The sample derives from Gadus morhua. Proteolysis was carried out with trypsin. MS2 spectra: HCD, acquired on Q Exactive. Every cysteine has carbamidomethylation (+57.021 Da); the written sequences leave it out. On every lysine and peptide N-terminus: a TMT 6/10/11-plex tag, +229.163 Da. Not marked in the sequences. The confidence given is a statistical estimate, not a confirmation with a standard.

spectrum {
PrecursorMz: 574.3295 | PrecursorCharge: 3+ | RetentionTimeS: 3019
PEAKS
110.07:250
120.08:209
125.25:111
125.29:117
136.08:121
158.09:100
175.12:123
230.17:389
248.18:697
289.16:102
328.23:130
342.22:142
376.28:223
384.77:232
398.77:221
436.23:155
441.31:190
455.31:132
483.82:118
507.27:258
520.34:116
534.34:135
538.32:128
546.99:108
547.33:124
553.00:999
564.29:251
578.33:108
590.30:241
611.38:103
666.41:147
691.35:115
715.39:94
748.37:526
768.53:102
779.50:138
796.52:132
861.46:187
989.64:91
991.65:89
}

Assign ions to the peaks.
y1 = 175.12, y3 = 289.16, y4 = 436.23, y5 = 507.27, b4^2 = 342.22, b5 = 796.52, b5^2 = 398.77, b6^2 = 455.31, b7^2 = 483.82, b8^2 = 534.34, y1-NH3 = 158.09, y6-CH4SO = 590.30, y7-CH4SO = 691.35, y8-CH4SO = 748.37, y9-CH4SO = 861.46, b4-NH3 = 666.41, b5-NH3 = 779.50, a5 = 768.53, p-CH4SO^3 = 553.00, immonium F = 120.08, whole tag = 230.17

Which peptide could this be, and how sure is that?
RPVTLLGTM(+15.99)AFGGR (secure)